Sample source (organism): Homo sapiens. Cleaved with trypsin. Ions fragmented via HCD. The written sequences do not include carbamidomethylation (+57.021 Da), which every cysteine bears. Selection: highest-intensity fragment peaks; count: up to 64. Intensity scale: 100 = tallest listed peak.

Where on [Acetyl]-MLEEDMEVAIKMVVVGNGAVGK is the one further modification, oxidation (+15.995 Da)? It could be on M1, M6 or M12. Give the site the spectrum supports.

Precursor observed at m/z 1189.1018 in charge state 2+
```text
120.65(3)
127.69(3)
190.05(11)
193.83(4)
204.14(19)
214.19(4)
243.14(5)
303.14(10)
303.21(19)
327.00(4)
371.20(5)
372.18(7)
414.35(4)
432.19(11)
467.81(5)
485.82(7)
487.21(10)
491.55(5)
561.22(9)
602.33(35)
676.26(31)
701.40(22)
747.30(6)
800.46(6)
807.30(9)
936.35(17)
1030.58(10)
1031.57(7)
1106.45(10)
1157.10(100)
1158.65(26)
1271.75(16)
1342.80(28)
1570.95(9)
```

What is seen for b1 at 190.05, b3 at 432.19 and b5 at 676.26 fits M1 and does not fit M6. A modification at M1 accounts for b5 at 676.26, b7 at 936.35 and y14 at 1342.80, whereas one at M12 does not. The site turns out to be M1: [Acetyl]-M[Oxidation]LEEDMEVAIKMVVVGNGAVGK.

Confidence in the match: 0.99
Interpreted peaks: b1 at 190.05 | y2 at 204.14 | int. LE at 243.14 | b2 at 303.14 | y3 at 303.21 | int. LEE at 372.18 | b3 at 432.19 | int. LEED at 487.21 | b4 at 561.22 | y7 at 602.33 | b5 at 676.26 | y8 at 701.40 | y9 at 800.46 | b6 at 807.30 | b7 at 936.35 | y11 at 1030.58 | b9 at 1106.45 | precursor-CH4SO(2+) at 1157.10 | y13 at 1271.75 | y14 at 1342.80